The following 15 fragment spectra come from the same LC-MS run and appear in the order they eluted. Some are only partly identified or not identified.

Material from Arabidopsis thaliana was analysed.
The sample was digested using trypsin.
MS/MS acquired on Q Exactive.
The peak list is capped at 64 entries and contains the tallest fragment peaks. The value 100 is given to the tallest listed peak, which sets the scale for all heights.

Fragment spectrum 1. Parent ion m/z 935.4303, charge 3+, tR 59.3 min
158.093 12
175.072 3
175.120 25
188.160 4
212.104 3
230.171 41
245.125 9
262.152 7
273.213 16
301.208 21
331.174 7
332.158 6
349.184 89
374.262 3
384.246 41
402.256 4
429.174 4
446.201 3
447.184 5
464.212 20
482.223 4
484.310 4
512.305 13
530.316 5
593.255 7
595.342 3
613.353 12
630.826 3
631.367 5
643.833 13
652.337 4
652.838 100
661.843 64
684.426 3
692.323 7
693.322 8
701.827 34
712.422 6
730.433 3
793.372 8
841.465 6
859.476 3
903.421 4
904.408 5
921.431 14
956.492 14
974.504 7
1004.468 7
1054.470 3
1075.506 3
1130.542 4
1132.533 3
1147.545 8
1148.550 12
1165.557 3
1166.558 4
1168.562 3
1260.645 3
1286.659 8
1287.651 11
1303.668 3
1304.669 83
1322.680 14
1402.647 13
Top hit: [+229.1629]-ETEQS[+79.9663]IVLNEMERSSVEETER
Estimated confidence: 35%
Assigned peaks: y1-NH3 (158.093), y1 (175.120), intact tag (230.171), y9-NH3 (1075.506), parent++ (1402.647)

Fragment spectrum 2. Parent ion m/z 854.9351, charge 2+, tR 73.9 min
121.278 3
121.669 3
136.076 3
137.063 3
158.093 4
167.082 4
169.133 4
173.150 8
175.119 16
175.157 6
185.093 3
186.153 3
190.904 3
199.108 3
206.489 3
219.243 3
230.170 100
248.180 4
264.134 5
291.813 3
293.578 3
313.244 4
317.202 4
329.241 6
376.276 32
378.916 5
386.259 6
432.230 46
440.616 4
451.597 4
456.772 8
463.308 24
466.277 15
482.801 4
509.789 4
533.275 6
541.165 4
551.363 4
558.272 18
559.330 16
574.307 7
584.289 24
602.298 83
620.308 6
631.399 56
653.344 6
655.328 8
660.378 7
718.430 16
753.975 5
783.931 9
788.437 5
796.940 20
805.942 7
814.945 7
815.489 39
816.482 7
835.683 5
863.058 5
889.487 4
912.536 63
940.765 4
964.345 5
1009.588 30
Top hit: [+229.1629]-SDTS[+79.9663]PPPSPASK[+229.1629]
Estimated confidence: 99%
Matched intensity: 63%
Assigned peaks: int(PS-H2O) (167.082), int(PS) (185.093), intact tag (230.170), b1 (317.202), y1 (376.276), b2 (432.230), y7++ (456.772), y2 (463.308), b3 (533.275), b4-H3PO4 (602.298), y4 (631.399), y5 (718.430), parent-H3PO4++ (805.942), y6 (815.489), y7 (912.536), y8 (1009.588)

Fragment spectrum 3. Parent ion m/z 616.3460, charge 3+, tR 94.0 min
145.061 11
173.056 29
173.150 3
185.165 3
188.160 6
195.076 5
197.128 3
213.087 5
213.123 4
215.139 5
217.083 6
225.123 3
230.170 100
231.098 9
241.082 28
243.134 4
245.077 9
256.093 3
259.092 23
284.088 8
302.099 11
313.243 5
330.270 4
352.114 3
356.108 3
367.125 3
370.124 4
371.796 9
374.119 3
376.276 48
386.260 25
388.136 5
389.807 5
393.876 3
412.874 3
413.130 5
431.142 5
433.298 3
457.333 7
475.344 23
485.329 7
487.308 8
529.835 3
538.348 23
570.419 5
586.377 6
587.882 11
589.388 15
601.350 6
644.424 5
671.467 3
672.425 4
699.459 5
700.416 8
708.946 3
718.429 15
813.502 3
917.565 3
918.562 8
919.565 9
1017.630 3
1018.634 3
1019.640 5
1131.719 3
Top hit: GDEEELVK[+229.1629]ENVK[+229.1629]
Estimated confidence: 99%
Matched intensity: 60%
Source protein: Oxygen-evolving enhancer protein 1-1, chloroplastic (PSBO1, P23321)
Assigned peaks: a2 (145.061), b2 (173.056), intact tag (230.170), b3-H2O (284.088), b3 (302.099), int(DEE-H2O) (356.108), int(EEE-H2O) (370.124), int(DEE) (374.119), y1 (376.276), int(EEE) (388.136), b4-H2O (413.130), b4 (431.142), y2-H2O (457.333), y2 (475.344), y5-NH3++ (529.835), y5++ (538.348), int(LVK[+229.1629]) (570.419), int(VK[+229.1629]E) (586.377), y6++ (587.882), y3 (589.388), int(K[+229.1629]EN) (601.350), y7++ (644.424), int(ELVK[+229.1629]) (699.459), y4-H2O (700.416), y8++ (708.946), y4 (718.429)

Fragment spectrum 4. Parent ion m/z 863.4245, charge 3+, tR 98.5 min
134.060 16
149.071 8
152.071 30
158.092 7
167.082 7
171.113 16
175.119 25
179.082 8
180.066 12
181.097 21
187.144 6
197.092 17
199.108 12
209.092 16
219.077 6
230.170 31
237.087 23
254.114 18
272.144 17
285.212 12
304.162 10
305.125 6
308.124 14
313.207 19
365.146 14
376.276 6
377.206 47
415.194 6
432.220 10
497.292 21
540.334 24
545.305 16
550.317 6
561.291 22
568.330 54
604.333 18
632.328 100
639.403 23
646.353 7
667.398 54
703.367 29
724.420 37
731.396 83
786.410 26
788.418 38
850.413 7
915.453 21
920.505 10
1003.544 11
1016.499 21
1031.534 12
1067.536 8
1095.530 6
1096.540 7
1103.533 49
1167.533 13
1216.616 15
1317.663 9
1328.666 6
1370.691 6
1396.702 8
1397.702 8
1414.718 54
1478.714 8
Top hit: [+229.1629]-SRDDGNDIMHIPDGMEFPRR picked at isotope +1
Estimated confidence: 10%
Competing matches: [+229.1629]-QASHEDNN[+0.9840]LSVFGASPPSSVASR picked at isotope +1 (confidence 10%); [+229.1629]-QASHEDN[+0.9840]NLSVFGASPPSSVASR picked at isotope +1 (confidence 10%)
Assigned peaks (first sequence): y1-NH3 (158.092), y1 (175.119), intact tag (230.170), y2-H2O (313.207), b4 (703.367)

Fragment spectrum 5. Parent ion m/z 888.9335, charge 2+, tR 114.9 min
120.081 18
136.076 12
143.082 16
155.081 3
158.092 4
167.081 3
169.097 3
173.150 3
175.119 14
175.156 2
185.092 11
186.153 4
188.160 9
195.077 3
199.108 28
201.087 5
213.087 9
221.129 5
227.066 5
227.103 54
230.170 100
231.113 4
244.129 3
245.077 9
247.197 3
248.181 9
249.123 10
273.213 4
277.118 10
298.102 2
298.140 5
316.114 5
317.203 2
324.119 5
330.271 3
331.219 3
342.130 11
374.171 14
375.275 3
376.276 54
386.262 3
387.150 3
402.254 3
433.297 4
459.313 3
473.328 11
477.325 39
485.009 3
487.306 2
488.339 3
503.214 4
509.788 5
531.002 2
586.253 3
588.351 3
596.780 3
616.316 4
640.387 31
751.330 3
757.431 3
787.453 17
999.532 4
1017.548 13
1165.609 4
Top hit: AAEDPEFETFYTK[+229.1629]
Estimated confidence: 99%
Matched intensity: 55%
Source protein: Photosystem II D2 protein (psbD, P56761)
Assigned peaks: imm(F) (120.081), imm(Y) (136.076), b2 (143.082), intact tag (230.170), a3 (244.129), int(AED-H2O) (298.102), int(AED) (316.114), int(EDP-H2O) (324.119), int(EDP) (342.130), int(PEF) (374.171), y1 (376.276), b4 (387.150), y2-H2O (459.313), y2 (477.325), int(PEFE) (503.214), y3 (640.387), int(PEFETF) (751.330), y4 (787.453), y6-H2O (999.532), y6 (1017.548)

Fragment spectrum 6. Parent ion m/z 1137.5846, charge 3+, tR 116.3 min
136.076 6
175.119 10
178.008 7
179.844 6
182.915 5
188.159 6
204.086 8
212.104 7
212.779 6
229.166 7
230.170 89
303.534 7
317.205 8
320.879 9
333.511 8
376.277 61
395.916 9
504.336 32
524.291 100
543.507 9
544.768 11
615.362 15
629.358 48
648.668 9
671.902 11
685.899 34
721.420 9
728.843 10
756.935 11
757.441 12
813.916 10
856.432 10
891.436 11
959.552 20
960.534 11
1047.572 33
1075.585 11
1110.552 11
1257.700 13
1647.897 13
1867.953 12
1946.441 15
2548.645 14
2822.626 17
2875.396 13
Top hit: [+229.1629]-ESEK[+229.1629]DPLIAAEN[+0.9840]GS[+79.9663]GVLSDGGGGVQQK[+229.1629]
Estimated confidence: 80%
Assigned peaks: intact tag (230.170), y1 (376.277), y2 (504.336), b5++ (524.291), y3-NH3 (615.362), b7++ (629.358), b8++ (685.899), b9++ (721.420), b10++ (756.935), b10++ isotope (757.441), y8 (959.552), b5 (1047.572), b7 (1257.700)

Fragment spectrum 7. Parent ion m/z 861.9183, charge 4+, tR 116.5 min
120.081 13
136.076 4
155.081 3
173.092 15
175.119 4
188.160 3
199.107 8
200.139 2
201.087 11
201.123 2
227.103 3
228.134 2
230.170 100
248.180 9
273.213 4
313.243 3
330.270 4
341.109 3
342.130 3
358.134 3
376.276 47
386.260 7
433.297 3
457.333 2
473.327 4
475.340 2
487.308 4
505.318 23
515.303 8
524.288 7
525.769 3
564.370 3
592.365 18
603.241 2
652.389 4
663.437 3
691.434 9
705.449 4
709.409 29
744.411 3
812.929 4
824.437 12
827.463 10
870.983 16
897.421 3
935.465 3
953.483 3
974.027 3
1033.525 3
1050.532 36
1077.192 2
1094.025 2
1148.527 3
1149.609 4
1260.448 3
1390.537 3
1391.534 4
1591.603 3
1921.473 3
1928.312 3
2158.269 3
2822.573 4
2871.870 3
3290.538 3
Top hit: AENNETERESDDSNLSFK[+229.1629]VPEDGFEK[+229.1629]
Estimated confidence: 99%
Matched intensity: 78%
Source protein: NAD(P)H-quinone oxidoreductase subunit S, chloroplastic (ndhS, Q9T0A4)
Assigned peaks: imm(F) (120.081), a2 (173.092), int(PE-CO) (199.107), int(NL-CO) (200.139), b2 (201.087), int(LS) (201.123), int(PE) (227.103), int(NL) (228.134), intact tag (230.170), int(PED) (342.130), int(ENN) (358.134), y1 (376.276), int(K[+229.1629]V) (457.333), y2-H2O (487.308), y2 (505.318), y7++ (525.769), int(SFK[+229.1629]) (592.365), y3 (652.389), int(SFK[+229.1629]V) (691.434), int(LSFK[+229.1629]) (705.449), y4 (709.409), y5 (824.437), y10++ (827.463), y11++ (870.983), y6-H2O (935.465), y6 (953.483), y7 (1050.532), b18++ (1148.527), y8 (1149.609), b12 (1390.537), b12 isotope (1391.534), b14 (1591.603)

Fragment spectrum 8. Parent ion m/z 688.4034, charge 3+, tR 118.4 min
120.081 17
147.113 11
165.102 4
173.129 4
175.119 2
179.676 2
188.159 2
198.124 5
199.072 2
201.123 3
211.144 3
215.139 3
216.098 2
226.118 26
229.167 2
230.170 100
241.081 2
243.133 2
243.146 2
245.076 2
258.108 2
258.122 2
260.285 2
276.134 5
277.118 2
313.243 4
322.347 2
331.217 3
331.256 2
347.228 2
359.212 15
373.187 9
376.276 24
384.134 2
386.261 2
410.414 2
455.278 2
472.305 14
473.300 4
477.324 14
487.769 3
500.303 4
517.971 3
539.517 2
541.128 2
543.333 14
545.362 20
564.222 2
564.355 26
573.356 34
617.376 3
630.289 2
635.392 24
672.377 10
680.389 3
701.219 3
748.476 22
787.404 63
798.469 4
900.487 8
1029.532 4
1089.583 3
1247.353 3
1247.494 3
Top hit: TNK[+229.1629]PQFQEIIASTK[+229.1629]
Estimated confidence: 99%
Matched intensity: 52%
Source protein: ATP synthase subunit alpha, chloroplastic (atpA, P56757)
Assigned peaks: imm(F) (120.081), b2-NH3 (199.072), b2 (216.098), intact tag (230.170), int(PQF) (373.187), y1 (376.276), y2 (477.324), a3 (545.362), y3 (564.355), b3 (573.356), int(PQFQE) (630.289), y4 (635.392), y5 (748.476), b5 (798.469)

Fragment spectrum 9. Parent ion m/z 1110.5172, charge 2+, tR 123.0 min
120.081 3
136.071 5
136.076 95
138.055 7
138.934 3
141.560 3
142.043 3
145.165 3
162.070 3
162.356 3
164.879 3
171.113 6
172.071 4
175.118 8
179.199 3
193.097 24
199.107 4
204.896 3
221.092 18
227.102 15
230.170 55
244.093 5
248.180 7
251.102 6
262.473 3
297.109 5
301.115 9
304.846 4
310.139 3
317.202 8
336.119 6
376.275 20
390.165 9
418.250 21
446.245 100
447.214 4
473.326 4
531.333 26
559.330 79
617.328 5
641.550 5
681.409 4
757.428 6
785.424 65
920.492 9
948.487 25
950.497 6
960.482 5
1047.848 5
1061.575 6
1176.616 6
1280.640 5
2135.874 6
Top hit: [+229.1629]-SEIPEYLNGEVAGDYGYD
Estimated confidence: 80%
Assigned peaks: imm(Y) (136.076), int(VA) (171.113), int(NG) (172.071), int(YG-CO) (193.097), int(PE-CO) (199.107), int(YG) (221.092), int(PE) (227.102), intact tag (230.170), int(AGD) (244.093), y2 (297.109), int(NGE) (301.115), b1 (317.202), y3-H2O (336.119), int(PEY) (390.165), a2 (418.250), b2 (446.245), a3 (531.333), b3 (559.330), a5 (757.428), b5 (785.424), a6 (920.492), b6 (948.487), b7 (1061.575)

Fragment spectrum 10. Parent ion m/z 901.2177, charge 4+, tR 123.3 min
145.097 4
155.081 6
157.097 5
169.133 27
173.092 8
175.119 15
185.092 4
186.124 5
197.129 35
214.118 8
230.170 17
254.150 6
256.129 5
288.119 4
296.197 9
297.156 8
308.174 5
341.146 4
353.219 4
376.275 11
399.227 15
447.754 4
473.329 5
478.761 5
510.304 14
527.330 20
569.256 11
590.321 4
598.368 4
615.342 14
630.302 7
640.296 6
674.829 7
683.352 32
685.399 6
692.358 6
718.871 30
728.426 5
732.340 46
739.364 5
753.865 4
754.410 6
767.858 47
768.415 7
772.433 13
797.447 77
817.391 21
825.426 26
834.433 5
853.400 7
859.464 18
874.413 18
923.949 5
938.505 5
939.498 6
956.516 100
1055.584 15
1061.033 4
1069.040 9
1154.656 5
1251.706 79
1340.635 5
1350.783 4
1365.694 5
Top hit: [+229.1629]-NAPVHSIHGSLLAVGELLRN[+0.9840]TGEFM[+15.9949]MSRYR
Estimated confidence: 15%
Competing matches: [+229.1629]-NAPVHSIHGSLLAVGELLRNTGEFM[+15.9949]MSRYR picked at isotope +1 (confidence 15%); [+229.1629]-NAPVHSIHGSLLAVGELLRNTGEFMM[+15.9949]SRYR picked at isotope +1 (confidence 15%)
Assigned peaks (first sequence): y1 (175.119), intact tag (230.170), b10++ (615.342), b12++ (728.426)

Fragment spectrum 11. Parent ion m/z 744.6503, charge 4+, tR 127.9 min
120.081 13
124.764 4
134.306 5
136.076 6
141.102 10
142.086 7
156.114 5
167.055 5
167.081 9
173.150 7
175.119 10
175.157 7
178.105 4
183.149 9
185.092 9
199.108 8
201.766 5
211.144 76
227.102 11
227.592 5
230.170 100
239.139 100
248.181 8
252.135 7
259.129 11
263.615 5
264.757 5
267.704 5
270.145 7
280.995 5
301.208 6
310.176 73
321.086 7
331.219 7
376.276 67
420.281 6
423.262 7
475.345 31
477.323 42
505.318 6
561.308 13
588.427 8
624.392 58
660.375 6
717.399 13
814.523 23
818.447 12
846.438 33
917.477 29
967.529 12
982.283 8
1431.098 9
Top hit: [+229.1629]-TTEVGEAPATTTEAETTELPEIVK[+229.1629]
Estimated confidence: 90%
Matched intensity: 38%
Assigned peaks: intact tag (230.170), int(PAT-H2O) (252.135), int(PAT) (270.145), b1 (331.219), y1 (376.276), y2 (475.345), b3 (561.308), y3 (588.427), b4 (660.375), b5 (717.399), y5 (814.523), a6 (818.447), b6 (846.438), b7 (917.477)

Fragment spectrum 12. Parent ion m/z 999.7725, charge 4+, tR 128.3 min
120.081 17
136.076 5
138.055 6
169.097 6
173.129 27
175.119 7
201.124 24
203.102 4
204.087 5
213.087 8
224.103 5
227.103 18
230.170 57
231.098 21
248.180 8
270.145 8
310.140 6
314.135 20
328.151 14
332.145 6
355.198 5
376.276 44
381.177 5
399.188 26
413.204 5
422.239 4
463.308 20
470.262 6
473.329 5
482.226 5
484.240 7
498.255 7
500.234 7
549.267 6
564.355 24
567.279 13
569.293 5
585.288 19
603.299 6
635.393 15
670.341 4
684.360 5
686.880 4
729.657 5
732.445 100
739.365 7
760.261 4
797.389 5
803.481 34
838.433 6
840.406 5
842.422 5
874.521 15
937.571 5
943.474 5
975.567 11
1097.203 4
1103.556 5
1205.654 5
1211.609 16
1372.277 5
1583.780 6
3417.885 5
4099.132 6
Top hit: TVTETAVATSVTETSVATSVPETAVATSVTETAAPATSK[+229.1629]
Estimated confidence: 90%
Matched intensity: 73%
Assigned peaks: int(AP) (169.097), a2 (173.129), b2 (201.124), int(TE-CO) (203.102), int(TE-H2O) (213.087), int(PE) (227.103), intact tag (230.170), int(TE) (231.098), int(PAT) (270.145), int(PET-H2O) (310.140), int(TET-H2O) (314.135), int(PET) (328.151), int(TET) (332.145), y1 (376.276), int(PETA) (399.188), b4-H2O (413.204), y2 (463.308), int(PETAV) (498.255), y3 (564.355), int(PETAVA) (569.293), b6-H2O (585.288), b6 (603.299), y4 (635.393), b7-H2O (684.360), y5 (732.445), y6 (803.481), y7 (874.521), b10-H2O (943.474), y8 (975.567), y10 (1205.654)

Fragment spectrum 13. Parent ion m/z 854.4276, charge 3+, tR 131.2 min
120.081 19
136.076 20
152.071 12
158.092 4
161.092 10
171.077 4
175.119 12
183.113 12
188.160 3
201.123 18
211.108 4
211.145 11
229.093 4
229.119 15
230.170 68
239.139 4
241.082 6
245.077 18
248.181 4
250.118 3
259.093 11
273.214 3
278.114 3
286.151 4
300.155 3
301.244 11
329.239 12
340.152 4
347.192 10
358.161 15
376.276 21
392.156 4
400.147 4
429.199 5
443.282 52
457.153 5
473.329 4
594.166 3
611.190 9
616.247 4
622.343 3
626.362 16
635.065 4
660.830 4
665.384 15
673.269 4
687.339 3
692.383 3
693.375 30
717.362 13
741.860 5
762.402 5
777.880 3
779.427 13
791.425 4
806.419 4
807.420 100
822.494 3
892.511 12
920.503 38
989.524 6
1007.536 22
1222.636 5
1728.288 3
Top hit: [+229.1629]-FDLSDITGHIVEFSADQHGSR picked at isotope +1
Estimated confidence: 30%
Assigned peaks: imm(F) (120.081), y1-NH3 (158.092), y1 (175.119), intact tag (230.170), y8++ (429.199), b4 (692.383), y13++ (741.860), b5 (807.420), b6 (920.503)

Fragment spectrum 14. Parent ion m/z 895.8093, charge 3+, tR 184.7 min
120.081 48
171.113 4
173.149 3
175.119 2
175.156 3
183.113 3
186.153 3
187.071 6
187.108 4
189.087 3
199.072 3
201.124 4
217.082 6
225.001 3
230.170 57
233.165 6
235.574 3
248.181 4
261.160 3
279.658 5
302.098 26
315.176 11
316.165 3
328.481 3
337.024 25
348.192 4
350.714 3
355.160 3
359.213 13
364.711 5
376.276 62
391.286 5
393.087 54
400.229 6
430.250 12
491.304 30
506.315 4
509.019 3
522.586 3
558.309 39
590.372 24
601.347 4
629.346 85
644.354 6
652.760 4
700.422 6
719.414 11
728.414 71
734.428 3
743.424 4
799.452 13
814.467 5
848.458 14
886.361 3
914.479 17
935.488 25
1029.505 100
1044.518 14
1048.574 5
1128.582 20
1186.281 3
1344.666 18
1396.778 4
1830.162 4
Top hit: no reliable match

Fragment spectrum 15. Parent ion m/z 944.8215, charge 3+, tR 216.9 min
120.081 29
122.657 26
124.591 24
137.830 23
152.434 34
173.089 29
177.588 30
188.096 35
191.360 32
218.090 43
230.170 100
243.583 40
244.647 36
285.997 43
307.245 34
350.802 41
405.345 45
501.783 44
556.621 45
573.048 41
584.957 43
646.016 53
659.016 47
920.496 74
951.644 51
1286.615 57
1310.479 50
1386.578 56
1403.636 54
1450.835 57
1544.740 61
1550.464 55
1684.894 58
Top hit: [+229.1629]-LQ[+0.9840]EEFDGEEPTESYDVK[+229.1629]K[+229.1629] picked at isotope +1
Estimated confidence: 40%
Competing matches: [+229.1629]-ESVPRFSFIHWM[+15.9949]ASHERLTTR (confidence 20%); [+229.1629]-LQEEFDGEEPTESYDVK[+229.1629]K[+229.1629] picked at isotope +2 (confidence 10%)
Assigned peaks (first sequence): imm(F) (120.081), intact tag (230.170), y12++ (920.496)